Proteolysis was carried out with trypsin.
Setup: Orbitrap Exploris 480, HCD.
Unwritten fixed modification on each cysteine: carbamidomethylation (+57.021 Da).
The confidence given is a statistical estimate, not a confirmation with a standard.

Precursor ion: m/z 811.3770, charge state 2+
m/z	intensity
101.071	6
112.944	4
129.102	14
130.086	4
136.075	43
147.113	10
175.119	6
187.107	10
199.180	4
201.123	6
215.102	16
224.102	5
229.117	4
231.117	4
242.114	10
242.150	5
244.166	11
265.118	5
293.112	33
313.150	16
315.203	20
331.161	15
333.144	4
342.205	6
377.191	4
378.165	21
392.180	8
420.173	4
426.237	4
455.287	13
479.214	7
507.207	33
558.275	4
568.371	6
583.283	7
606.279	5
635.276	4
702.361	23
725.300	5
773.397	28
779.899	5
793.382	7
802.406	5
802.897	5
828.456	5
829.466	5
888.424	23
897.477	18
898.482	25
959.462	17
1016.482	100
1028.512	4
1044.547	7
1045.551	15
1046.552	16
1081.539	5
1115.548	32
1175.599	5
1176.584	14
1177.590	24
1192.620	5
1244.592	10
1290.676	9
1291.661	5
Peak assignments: 175.119 -> y1 +R, 377.191 -> y3 +AM, 702.361 -> y6 +PVE, 773.397 -> y7 +A, 888.424 -> y8 +D, 959.462 -> y9 +A, 1016.482 -> y10 +G, 1115.548 -> y11 +V, 558.275 -> y11^2+, 1244.592 -> y12 +E, 215.102 -> b2 +DV, 378.165 -> b3 +Y, 507.207 -> b4 +E, 606.279 -> b5 +V, 187.107 -> a2, 479.214 -> a4, 201.123 -> internal-EV-CO, 229.117 -> internal-EV, 265.118 -> internal-YE-CO, 293.112 -> internal-YE, 392.180 -> internal-VYE, 136.075 -> immonium Y
Leading candidate: DVYEVGADAPVEAMR
Confidence: almost certain
Mods: none; Formula: C69H108N18O25S; Precursor error: -3.7 ppm; Explained intensity: 55%; Bonds covered: 10 of 14; Organism: Bacteroides intestinalis; Order not fixed by the main ion series: D1-V2, P10-E12, A13-M14